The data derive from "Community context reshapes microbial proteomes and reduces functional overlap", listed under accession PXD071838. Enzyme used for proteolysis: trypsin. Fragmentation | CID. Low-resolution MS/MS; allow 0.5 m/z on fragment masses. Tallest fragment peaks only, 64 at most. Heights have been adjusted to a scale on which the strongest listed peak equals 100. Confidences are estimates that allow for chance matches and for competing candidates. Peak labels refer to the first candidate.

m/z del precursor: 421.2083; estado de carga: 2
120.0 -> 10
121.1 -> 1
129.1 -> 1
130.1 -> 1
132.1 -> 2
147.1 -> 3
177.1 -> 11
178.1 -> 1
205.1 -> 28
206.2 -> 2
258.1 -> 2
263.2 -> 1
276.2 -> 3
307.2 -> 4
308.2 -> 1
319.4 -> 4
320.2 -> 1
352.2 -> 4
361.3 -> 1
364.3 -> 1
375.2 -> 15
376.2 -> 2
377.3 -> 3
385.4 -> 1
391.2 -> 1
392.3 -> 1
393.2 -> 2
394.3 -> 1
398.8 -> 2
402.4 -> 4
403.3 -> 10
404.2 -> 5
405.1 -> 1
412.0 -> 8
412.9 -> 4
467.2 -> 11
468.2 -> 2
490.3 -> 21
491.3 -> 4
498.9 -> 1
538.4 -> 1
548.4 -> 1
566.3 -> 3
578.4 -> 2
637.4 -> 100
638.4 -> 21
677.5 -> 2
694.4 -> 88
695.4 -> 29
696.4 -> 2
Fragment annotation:
* 147.1 = y1
* 276.2 = y2
* 375.2 = y3
* 490.3 = y4
* 637.4 = y5
* 319.4 = y5 2+
* 694.4 = y6
* 205.1 = b2
* 352.2 = b3
* 467.2 = b4
* 566.3 = b5
* 258.1 = y2-H2O
* 177.1 = a2
* 412.0 = parent-H2O 2+
* 376.2 = y3 isotope
* 468.2 = b4 isotope
* 491.3 = y4 isotope
* 638.4 = y5 isotope
Best match: FGFDVEK (very strong, 99%)
Modifications: none | Formula: C40H56N8O12 | Theoretical neutral mass: 840.4018 Da | Mass error: +0.3 ppm | Bonds covered: 6 of 6 | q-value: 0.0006 | Source protein: Multiple sugar transport system ATP-binding protein (SAMN02745229_02820, A0A1M5ZY59) | Organism: Butyrivibrio fibrisolvens | Order taken from the database: none